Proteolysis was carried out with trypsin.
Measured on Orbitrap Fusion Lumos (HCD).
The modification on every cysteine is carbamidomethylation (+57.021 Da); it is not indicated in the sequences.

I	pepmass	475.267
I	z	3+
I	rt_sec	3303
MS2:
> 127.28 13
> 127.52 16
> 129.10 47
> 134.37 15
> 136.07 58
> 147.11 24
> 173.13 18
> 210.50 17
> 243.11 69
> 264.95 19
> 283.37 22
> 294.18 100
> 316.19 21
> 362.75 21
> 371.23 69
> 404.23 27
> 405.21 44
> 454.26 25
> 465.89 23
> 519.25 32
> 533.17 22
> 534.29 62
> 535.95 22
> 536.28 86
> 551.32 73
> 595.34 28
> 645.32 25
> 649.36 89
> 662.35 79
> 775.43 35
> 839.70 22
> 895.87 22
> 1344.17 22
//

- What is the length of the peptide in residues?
  The peptide has 11 residues.

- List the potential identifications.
  KEIYQLINQFK (very strong)

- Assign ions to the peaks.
  147.11 [y1 +K], 294.18 [y2 +F], 536.28 [y4 +NQ], 649.36 [y5 +I], 371.23 [b3 +KEI], 534.29 [b4 +Y], 662.35 [b5 +Q], 775.43 [b6 +L], 129.10 [y1-H2O], 404.23 [y3-H2O], 405.21 [y3-NH3], 519.25 [y4-NH3], 645.32 [b5-NH3], 243.11 [int(NQ)], 136.07 [imm(Y)]

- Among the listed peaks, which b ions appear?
  b3, b4, b5 and b6.

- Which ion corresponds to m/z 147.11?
  The ion at m/z 147.11 is y1, corresponding to the last residue (K), charge 1+.